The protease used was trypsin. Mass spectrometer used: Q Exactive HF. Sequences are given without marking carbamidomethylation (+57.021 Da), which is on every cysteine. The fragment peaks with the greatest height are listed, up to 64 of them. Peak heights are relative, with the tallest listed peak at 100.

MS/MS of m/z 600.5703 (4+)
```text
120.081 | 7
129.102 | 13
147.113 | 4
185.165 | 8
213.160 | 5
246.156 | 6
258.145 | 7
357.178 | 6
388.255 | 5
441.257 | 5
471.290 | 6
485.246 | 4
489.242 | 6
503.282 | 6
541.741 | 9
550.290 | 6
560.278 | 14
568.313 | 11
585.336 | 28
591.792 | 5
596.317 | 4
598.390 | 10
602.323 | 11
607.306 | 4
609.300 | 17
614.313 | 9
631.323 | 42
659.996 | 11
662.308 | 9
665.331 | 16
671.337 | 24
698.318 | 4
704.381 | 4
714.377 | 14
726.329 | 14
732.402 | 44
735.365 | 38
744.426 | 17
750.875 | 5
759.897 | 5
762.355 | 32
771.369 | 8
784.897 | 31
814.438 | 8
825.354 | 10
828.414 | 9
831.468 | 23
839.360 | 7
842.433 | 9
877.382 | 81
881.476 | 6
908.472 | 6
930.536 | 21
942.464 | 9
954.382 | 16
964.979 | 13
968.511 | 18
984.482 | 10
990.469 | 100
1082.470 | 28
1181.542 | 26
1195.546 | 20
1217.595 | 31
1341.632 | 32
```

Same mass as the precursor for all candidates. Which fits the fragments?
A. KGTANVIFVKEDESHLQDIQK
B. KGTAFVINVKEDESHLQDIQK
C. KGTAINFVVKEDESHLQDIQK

C, that is, KGTAINFVVKEDESHLQDIQK. For the b and y ions, the match counts are 14 for A, 14 for B and 18 for C.

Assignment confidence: 99%
Peak annotations:
* 120.08 = imm. F
* 129.10 = y1-H2O
* 147.11 = y1
* 258.15 = y2-NH3
* 357.18 = internal LQD
* 388.26 = y3
* 471.29 = b5
* 503.28 = y4
* 568.31 = b6-NH3
* 585.34 = b6
* 596.32 = parent-NH3(4+)
* 614.31 = y5-NH3
* 662.31 = y11-H2O(2+)
* 671.34 = b18(3+)
* 732.40 = b7
* 735.37 = y12(2+)
* 744.43 = y6
* 750.88 = b14-H2O(2+)
* 759.90 = b14(2+)
* 784.90 = y13(2+)
* 814.44 = b8-NH3
* 828.41 = b15(2+)
* 831.47 = b8
* 881.48 = y7
* 930.54 = b9
* 964.98 = y16(2+)
* 968.51 = y8
* 1195.55 = y10-NH3
* 1341.63 = y11